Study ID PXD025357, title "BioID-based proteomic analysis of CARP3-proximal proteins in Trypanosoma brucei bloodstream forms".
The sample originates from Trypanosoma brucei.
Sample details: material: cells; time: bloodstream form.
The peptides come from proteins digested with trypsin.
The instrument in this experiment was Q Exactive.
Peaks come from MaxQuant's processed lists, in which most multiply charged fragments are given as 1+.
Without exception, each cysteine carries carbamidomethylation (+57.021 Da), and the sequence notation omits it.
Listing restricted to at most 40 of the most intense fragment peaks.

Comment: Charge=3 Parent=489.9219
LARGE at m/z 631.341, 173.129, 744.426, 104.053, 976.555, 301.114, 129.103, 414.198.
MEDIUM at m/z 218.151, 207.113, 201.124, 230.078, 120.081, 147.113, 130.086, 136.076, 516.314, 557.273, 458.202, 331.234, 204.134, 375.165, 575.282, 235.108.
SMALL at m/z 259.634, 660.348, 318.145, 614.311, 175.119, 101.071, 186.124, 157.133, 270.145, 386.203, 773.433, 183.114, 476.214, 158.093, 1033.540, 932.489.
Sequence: TVSFTGMIDNAIAK
Confidence: 99%
Modified residues: none
Chemical formula: C64H106N16O21S
Precursor mass error: -0.0 ppm
Explained intensity: 79%
Bonds covered: 9 of 13
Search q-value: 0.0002
Residues the ladder does not order: T1-V2, S3-F4, G6-M7, N10-A11
Labelled peaks: 147.113 = y1; 218.151 = y2; 331.234 = y3; 516.314 = y5; 631.341 = y6; 744.426 = y7; 932.489 = y9; 1033.540 = y10; 201.124 = b2; 129.103 = y1-H2O; 130.086 = y1-NH3; 614.311 = y6-NH3; 183.114 = b2-H2O; 270.145 = b3-H2O; 575.282 = b6-H2O; 173.129 = a2; 207.113 = int SF-CO; 230.078 = int DN; 235.108 = int SF; 301.114 = int DNA; 414.198 = int IDNA; 104.053 = M immonium; 120.081 = F immonium